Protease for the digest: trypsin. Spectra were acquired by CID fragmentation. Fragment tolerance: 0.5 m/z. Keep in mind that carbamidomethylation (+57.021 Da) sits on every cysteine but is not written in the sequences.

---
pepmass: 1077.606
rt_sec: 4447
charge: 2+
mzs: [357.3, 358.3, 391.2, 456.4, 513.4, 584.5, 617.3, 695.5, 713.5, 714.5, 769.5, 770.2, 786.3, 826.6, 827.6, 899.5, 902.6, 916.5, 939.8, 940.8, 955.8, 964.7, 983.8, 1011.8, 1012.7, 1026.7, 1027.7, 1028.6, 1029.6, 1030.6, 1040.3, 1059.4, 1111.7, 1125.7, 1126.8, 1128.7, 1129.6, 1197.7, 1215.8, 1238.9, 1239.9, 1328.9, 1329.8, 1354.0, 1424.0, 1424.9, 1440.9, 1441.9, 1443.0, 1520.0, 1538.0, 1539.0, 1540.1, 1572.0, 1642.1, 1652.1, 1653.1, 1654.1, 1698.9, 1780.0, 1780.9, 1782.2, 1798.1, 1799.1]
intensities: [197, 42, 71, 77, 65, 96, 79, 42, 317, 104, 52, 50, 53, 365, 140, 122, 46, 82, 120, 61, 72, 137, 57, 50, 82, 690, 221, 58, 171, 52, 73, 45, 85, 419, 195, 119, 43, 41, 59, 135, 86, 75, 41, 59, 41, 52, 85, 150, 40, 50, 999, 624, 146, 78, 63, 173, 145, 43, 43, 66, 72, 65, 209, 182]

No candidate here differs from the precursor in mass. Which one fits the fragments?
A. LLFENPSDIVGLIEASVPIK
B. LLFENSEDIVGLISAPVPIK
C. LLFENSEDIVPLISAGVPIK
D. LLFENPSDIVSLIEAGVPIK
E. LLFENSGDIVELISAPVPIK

Option D. How many b and y ions does each candidate match? 21 for A, 11 for B, 14 for C, 27 for D and 11 for E.

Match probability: 99%
Fragment matches: y_15 (1538.0); y_10 (1026.7); y_15 M+1 (1539.0); y_11 (1125.7); y_8 (826.6); y_7 (713.5); y_10 M+1 (1027.7); b_17 (1798.1); y_3 (357.3); y_11 M+1 (1126.8); b_17 M+1 (1799.1); y_16 (1652.1); b_9 (1029.6); b_13 (1441.9); y_16 M+1 (1653.1); y_8 M+1 (827.6); y_18^2 (964.7); y_12 (1238.9); b_8-17 (899.5); y_9 (939.8); b_10 (1128.7); b_6 (714.5); y_6 (584.5); y_12 M+1 (1239.9); y_14 (1440.9); b_10-17 (1111.7); b_8 (916.5); b_9-17 (1012.7); b_5 (617.3); y_4 (456.4); b_12 (1328.9); b_17-18 (1780.0); y_5 (513.4); b_15 (1642.1); y_9 M+1 (940.8); y_13 (1354.0); b_11 (1215.8); b_13-17 (1424.9); y_15^2 (769.5); b_9 M+1 (1030.6); y_15-18 (1520.0); b_10 M+1 (1129.6); b_16 (1698.9); y_7-18 (695.5); y_3 M+1 (358.3); b_12 M+1 (1329.8); b_11-18 (1197.7); b_13 M+1 (1443.0)